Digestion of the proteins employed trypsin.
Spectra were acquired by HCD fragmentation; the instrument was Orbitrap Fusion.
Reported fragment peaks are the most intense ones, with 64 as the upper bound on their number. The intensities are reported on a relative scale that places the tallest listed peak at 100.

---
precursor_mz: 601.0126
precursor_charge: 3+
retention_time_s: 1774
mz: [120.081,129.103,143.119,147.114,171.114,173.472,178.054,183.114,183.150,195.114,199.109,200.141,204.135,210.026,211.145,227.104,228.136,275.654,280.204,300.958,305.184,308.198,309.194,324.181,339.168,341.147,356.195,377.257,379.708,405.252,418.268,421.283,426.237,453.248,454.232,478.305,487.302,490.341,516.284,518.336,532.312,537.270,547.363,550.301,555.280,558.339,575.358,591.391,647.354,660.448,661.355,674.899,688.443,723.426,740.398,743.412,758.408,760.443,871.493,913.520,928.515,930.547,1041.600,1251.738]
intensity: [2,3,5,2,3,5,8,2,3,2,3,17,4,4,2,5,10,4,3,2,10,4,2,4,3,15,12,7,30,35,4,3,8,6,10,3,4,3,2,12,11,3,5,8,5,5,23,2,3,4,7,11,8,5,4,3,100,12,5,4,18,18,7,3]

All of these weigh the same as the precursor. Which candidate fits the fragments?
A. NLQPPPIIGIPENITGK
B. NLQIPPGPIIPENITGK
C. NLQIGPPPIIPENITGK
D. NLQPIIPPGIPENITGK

Answer: A
How many b and y ions match? 21 for A, 13 for B, 13 for C and 16 for D.

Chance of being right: 0.99
Assignments: 758.408 is y7; 405.252 is internal PPPI; 379.708 is y7(2+); 575.358 is internal PPPIIG; 930.547 is b9; 928.515 is y9; 200.141 is a2; 341.147 is internal PEN; 760.443 is b7; 356.195 is b3; 518.336 is internal PPPII; 674.899 is y13(2+); 532.312 is y5; 305.184 is y3; 454.232 is internal IPEN; 228.136 is b2; 550.301 is b5; 1041.600 is y10; 661.355 is y6; 453.248 is b4; 227.104 is internal PE; 723.426 is y14(2+); 555.280 is internal PENIT; 143.119 is internal IG-28; 871.493 is y8; 204.135 is y2; 740.398 is y7-18; 308.198 is internal PPI; 418.268 is y4; 913.520 is b9-17; 1251.738 is y12; 647.354 is b6; 199.109 is internal PE-28; 478.305 is internal PPIIG; 183.150 is internal PI-28; 339.168 is b3-17; 129.103 is y1-18; 743.412 is b7-17; 171.114 is internal IG; 421.283 is internal PPII; 591.391 is internal PPIIGI; 195.114 is internal PP; 211.145 is internal PI; 147.114 is y1